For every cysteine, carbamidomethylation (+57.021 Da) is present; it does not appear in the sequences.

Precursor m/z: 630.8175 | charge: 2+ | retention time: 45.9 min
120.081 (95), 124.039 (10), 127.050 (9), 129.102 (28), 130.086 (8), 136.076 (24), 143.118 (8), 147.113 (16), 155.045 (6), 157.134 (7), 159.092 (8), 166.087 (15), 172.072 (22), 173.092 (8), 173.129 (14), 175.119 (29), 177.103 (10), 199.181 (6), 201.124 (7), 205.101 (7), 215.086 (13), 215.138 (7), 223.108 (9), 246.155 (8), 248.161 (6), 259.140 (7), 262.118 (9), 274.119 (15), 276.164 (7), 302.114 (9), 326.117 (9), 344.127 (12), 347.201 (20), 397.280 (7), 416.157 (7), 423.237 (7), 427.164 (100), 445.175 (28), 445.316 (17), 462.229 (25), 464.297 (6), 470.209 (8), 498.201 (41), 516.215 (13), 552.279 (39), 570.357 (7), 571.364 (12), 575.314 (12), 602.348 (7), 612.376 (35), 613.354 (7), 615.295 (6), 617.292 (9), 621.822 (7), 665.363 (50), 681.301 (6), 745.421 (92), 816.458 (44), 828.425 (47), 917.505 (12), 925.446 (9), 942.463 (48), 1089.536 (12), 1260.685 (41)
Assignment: (-17.03)-QTMTALGIDTAR [99%]
Mods: cyclisation to pyroglutamate on the N-terminus; Elemental formula: C52H89N15O19S; Monoisotopic mass: 1259.6180 Da; Precursor mass error: +2.0 ppm; Share of listed intensity explained: 36%; Backbone bonds with an ion: 8 of 11; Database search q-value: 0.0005; Organism: Homo sapiens; Precursor neutral mass: 1259.620 Da
Peak labels:
120.081 95 n/a
124.039 10 n/a
127.050 9 n/a
129.102 28 n/a
130.086 8 n/a
136.076 24 n/a
143.118 8 n/a
147.113 16 n/a
155.045 6 n/a
157.134 7 n/a
159.092 8 n/a
166.087 15 n/a
172.072 22 n/a
173.092 8 n/a
173.129 14 n/a
175.119 29 y1
177.103 10 n/a
199.181 6 n/a
201.124 7 n/a
205.101 7 n/a
215.086 13 n/a
215.138 7 n/a
223.108 9 n/a
246.155 8 y2
248.161 6 n/a
259.140 7 n/a
262.118 9 n/a
274.119 15 n/a
276.164 7 n/a
302.114 9 n/a
326.117 9 b3-H2O
344.127 12 b3
347.201 20 y3
397.280 7 n/a
416.157 7 n/a
423.237 7 n/a
427.164 100 b4-H2O
445.175 28 b4
445.316 17 n/a
462.229 25 y4
464.297 6 n/a
470.209 8 n/a
498.201 41 b5-H2O
516.215 13 b5
552.279 39 n/a
570.357 7 n/a
571.364 12 n/a
575.314 12 y5
602.348 7 n/a
612.376 35 n/a
613.354 7 n/a
615.295 6 n/a
617.292 9 n/a
621.822 7 n/a
665.363 50 n/a
681.301 6 n/a
745.421 92 y7
816.458 44 y8
828.425 47 n/a
917.505 12 y9
925.446 9 n/a
942.463 48 n/a
1089.536 12 n/a
1260.685 41 n/a
Probable co-eluting peptide: GNFNYIEFTR [z=2] - b2 at 172.072, y2 at 276.164, y3 at 423.237, y4 at 552.279, y5 at 665.363, y6 at 828.425, y7 at 942.463, y8 at 1089.536

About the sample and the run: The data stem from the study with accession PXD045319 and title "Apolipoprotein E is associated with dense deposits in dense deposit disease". The sample was prepared from Homo sapiens. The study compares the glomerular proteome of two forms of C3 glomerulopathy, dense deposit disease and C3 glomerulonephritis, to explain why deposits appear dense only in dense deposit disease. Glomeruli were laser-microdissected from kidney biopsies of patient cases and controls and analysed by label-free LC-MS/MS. FFPE kidney sections; glomeruli laser-microdissected, heat-extracted in Tris/zwittergent, reduced (TCEP), alkylated, trypsin/LysC digested; nanoLC C18 80-min gradient, DDA on Orbitrap Exploris 480 or Q Exactive HF. The sample: material: laser-microdissected glomeruli (FFPE kidney biopsy). Digestion was done with trypsin.